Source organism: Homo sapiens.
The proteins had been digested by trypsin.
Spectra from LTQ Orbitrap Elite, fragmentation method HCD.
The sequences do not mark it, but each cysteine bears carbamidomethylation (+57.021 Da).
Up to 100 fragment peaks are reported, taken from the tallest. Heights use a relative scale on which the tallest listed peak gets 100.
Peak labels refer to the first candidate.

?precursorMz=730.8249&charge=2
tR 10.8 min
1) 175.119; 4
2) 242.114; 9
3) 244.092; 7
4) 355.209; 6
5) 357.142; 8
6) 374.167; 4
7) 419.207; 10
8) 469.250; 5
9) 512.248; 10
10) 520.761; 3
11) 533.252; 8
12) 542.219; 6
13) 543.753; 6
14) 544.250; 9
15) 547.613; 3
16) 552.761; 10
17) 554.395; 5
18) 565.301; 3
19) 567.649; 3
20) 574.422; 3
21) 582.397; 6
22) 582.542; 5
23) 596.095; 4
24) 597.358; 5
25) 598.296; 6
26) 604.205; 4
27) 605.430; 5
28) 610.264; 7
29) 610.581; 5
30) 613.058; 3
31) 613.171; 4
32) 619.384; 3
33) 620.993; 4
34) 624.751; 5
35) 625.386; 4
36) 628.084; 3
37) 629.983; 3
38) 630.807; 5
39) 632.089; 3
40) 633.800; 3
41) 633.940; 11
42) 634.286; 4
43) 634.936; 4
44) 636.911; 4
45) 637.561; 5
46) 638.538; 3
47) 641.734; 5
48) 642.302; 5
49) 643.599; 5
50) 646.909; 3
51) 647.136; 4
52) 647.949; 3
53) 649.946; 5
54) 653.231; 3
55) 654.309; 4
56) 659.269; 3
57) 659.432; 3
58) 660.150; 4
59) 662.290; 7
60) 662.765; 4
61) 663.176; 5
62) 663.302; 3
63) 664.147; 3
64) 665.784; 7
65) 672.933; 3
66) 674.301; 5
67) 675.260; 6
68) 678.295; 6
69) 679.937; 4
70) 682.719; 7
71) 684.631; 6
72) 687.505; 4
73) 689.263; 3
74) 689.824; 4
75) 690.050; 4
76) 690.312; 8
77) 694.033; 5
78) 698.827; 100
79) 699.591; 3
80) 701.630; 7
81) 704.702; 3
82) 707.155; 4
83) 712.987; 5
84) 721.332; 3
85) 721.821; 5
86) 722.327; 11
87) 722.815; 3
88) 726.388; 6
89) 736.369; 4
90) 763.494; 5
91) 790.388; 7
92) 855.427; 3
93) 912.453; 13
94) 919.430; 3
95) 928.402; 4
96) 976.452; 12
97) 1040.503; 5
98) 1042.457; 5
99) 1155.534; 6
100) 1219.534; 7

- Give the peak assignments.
  y1 +R = 175.119, y3 +PM[Oxidation] = 419.207, y4 +N = 533.252, y5 +E = 662.290, y6 +K = 790.388, y7 +E = 919.430, y8 +G = 976.452, y9++ +Q = 552.761, y10 +D = 1219.534, y10++ = 610.264, y11++ +Q = 674.301, b2 +[Acetyl]-AQ = 242.114, b3 +D = 357.142, b5 +QG = 542.219, b8 +EKE = 928.402, b9 +N = 1042.457, y3-CH4SO = 355.209, y4-CH4SO = 469.250, y5-CH4SO = 598.296, y6-CH4SO = 726.388, y7-CH4SO = 855.427, y8-CH4SO = 912.453, y9-CH4SO++ = 520.761, y9-H2O++ = 543.753, y9-NH3++ = 544.250, y10-CH4SO = 1155.534, y11-CH4SO++ = 642.302, y11-NH3++ = 665.784, precursor-CH4SO++ = 698.827, precursor-H2O++ = 721.821

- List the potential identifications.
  {"[Acetyl]-AQDQGEKENPM[Oxidation]R": "99%"}

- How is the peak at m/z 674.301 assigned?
  It is y11++ at m/z 674.301: the last 11 residues (QDQGEKENPMR), charge 2+.

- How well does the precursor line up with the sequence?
  Against the calculated m/z of 730.8254, the error is -0.6 ppm.

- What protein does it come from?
  Large ribosomal subunit protein uL5 (RPL11, P62913), residues 2 to 13.